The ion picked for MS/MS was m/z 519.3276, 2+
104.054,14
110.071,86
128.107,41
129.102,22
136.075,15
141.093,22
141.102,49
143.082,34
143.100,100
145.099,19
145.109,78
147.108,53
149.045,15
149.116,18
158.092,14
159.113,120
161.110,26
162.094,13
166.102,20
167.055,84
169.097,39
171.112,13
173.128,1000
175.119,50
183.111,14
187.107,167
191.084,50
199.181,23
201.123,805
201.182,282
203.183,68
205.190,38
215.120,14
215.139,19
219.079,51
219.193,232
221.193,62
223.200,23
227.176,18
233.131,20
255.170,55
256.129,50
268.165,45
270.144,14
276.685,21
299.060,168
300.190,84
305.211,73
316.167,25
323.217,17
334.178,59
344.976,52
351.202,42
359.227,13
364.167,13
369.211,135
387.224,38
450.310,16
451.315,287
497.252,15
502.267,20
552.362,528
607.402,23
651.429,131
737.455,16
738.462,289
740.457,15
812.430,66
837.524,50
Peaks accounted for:
- 159.11: internal-VS-CO
- 169.10: internal-VS-H2O
- 173.13: a2+
- 183.11: b2-H2O+
- 187.11: internal-VS
- 201.12: b2+
- 300.19: b3+
- 305.21: whole tag
- 359.23: a4+
- 369.21: b4-H2O+
- 387.22: b4+
- 451.32: y1+
- 552.36: y2+
- 651.43: y3+
- 738.46: y4+
- 837.52: y5+
Ranking:
  SLVSVTK[iTRAQ8plex] (prob. 0.95)
Modifications: an iTRAQ 8-plex tag on K7 | Bond coverage: 5 of 6 | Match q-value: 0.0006 | Observed mass: 1036.641 Da

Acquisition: Digestion protease: trypsin. Data were collected on Q Exactive.